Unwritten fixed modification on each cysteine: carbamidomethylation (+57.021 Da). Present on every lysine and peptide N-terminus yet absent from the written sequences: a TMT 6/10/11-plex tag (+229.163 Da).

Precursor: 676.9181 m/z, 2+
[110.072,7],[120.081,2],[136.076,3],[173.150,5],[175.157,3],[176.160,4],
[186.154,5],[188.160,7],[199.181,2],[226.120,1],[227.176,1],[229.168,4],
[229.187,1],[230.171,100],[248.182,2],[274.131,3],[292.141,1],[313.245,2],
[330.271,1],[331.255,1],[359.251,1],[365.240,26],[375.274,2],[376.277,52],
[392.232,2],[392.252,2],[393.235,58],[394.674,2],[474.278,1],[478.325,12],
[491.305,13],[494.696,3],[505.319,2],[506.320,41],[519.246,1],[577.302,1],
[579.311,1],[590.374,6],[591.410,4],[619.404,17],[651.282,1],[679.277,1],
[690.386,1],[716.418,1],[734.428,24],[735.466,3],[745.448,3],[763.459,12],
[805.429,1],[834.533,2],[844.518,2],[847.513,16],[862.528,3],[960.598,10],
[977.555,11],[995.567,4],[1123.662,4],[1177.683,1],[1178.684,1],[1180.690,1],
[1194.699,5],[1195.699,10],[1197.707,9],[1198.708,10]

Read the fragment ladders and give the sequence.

The neutral mass calculated from the precursor m/z 676.9181 and charge 2+ is 1351.822 Da.

y-ion series, C-terminus onward, starting at 19.018 (water plus a proton):
y1 376.277: +357.259 = K(+229.16)
y2 491.305: +115.028 = perhaps D
y3 590.374: +99.069 = V
y5 734.428: +144.054 = a gap (could be G + S, in either order)
y6 847.513: +113.085 = L/I
y7 960.598: +113.085 = L/I
Taking the last y ion from MH+ leaves 392.23 = Y with the terminal +229.16

The b-ion series, read from the N-terminus, with a start of 1.007 (one proton):
b1 393.235: +392.228 = Y with the terminal +229.16
b2 506.320: +113.085 = L/I
b3 619.404: +113.084 = L/I
b5 763.459: +144.055 = a gap (could be G + S, in either order)
b6 862.528: +99.069 = V
b7 977.555: +115.027 = perhaps D
What remains between the final b ion and the whole peptide (MH+, less water)? 357.26 = K(+229.16)

The steps fix YLL<gap 144.055>V<gap 115.027>K, where a mass stands for residues that they leave open. Leu and Ile weigh the same, so both are written L.

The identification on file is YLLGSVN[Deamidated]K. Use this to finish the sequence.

- GS: calculated 144.053, observed 144.055
- N[Deamidated]: calculated 115.027, observed 115.027
Peptide mass: 1351.812 Da (calculated).

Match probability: 0.90
Peak annotations:
136.08 → immonium Y
199.18 → LL-CO internal
227.18 → LL internal
230.17 → whole tag
359.25 → y1-NH3+
365.24 → a1+
376.28 → y1+
393.24 → b1+
474.28 → y2-NH3+
478.33 → a2+
491.31 → y2+
506.32 → b2+
590.37 → y3+
591.41 → a3+
619.40 → b3+
716.42 → y5-H2O+
734.43 → y5+
735.47 → a5+
745.45 → b5-H2O+
763.46 → b5+
834.53 → a6+
844.52 → b6-H2O+
847.51 → y6+
862.53 → b6+
960.60 → y7+
977.56 → b7+